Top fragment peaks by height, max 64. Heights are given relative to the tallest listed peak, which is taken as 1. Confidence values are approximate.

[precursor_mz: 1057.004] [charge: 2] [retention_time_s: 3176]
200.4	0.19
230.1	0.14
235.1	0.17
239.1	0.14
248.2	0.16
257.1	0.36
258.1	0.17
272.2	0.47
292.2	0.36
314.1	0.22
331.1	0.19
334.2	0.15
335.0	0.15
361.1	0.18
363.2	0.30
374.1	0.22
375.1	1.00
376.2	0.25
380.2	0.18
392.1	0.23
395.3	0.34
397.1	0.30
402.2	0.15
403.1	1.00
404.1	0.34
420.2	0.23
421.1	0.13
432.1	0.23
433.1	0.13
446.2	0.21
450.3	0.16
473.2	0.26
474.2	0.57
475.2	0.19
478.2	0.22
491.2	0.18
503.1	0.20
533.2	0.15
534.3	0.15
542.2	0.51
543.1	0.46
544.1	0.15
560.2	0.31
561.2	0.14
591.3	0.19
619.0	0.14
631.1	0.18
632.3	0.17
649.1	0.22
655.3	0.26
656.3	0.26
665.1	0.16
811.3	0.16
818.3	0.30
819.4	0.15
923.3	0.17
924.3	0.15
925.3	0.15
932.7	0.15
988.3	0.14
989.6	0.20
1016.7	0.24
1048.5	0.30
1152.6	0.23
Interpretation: QAGYASAPTDYGLYLFM(+15.99)TK
Probability correct: 0.99
Share of listed intensity explained: 40%
Backbone bonds with an ion: 10 of 18
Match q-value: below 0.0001
Species: Bacillus subtilis
Measured neutral mass: 2111.993 Da
Fragment assignments:
230.1: y2-H2O
239.1: b3-H2O
248.2: y2
257.1: b3
392.1: a4
395.3: y3
402.2: b4-H2O
403.1: b4-NH3
404.1: b4-NH3 iso1
420.2: b4
473.2: b5-H2O
474.2: b5-NH3
475.2: b5-NH3 iso1
491.2: b5
542.2: y4
560.2: b6-H2O
631.1: b7-H2O
649.1: b7
655.3: y5
818.3: y6
819.4: y6 iso1
988.3: y8

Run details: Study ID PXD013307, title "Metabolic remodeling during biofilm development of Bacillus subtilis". The specimen is from Bacillus subtilis subsp. subtilis NCIB 3610 = ATCC 6051 = DSM 10. Experimental condition: strain: NCIB 3610; material: pellicle biofilm cells; time: 32 h. enzyme=trypsin. Fragmentation | HCD. Fragment masses are of low resolution, good to about 0.5 m/z.